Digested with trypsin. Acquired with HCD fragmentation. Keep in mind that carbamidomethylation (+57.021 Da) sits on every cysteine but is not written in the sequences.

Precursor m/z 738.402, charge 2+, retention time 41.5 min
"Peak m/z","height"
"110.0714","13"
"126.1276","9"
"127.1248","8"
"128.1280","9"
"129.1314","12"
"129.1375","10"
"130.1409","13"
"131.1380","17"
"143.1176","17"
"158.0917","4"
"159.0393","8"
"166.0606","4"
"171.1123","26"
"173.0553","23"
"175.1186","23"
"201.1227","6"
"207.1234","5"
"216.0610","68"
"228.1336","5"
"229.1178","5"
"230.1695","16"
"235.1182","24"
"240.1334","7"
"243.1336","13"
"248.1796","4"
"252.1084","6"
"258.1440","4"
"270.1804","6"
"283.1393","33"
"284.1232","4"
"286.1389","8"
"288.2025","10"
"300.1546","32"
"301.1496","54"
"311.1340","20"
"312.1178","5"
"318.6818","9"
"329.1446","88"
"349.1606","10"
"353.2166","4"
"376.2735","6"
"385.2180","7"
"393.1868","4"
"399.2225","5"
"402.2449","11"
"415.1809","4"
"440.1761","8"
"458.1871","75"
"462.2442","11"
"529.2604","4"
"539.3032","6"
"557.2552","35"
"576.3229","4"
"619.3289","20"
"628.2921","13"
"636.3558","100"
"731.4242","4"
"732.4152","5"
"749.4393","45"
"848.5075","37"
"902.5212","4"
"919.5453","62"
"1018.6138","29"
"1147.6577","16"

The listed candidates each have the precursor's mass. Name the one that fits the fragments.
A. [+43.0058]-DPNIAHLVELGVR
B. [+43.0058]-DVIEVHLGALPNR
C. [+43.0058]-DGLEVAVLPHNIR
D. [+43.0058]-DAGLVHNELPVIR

Choice C ([+43.0058]-DGLEVAVLPHNIR).

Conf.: 99%
Peak annotations:
m/z 110.0714: Imm-H
m/z 143.1176: GL-CO internal
m/z 158.0917: y1-NH3
m/z 159.0393: b1
m/z 171.1123: GL internal
m/z 175.1186: y1
m/z 201.1227: EV-CO internal
m/z 207.1234: PH-CO internal
m/z 216.0610: b2
m/z 228.1336: NI internal
m/z 229.1178: EV internal
m/z 235.1182: PH internal
m/z 243.1336: LE internal
m/z 252.1084: HN internal
m/z 270.1804: VAV internal
m/z 288.2025: y2
m/z 300.1546: GLE internal
m/z 301.1496: a3
m/z 311.1340: b3-H2O
m/z 329.1446: b3
m/z 349.1606: PHN internal
m/z 385.2180: y3-NH3
m/z 399.2225: GLEV internal
m/z 402.2449: y3
m/z 440.1761: b4-H2O
m/z 458.1871: b4
m/z 462.2442: LPHN internal
m/z 529.2604: a5
m/z 539.3032: y4
m/z 557.2552: b5
m/z 619.3289: y5-NH3
m/z 628.2921: b6
m/z 636.3558: y5
m/z 732.4152: y6-NH3
m/z 749.4393: y6
m/z 848.5075: y7
m/z 902.5212: y8-NH3
m/z 919.5453: y8
m/z 1018.6138: y9
m/z 1147.6577: y10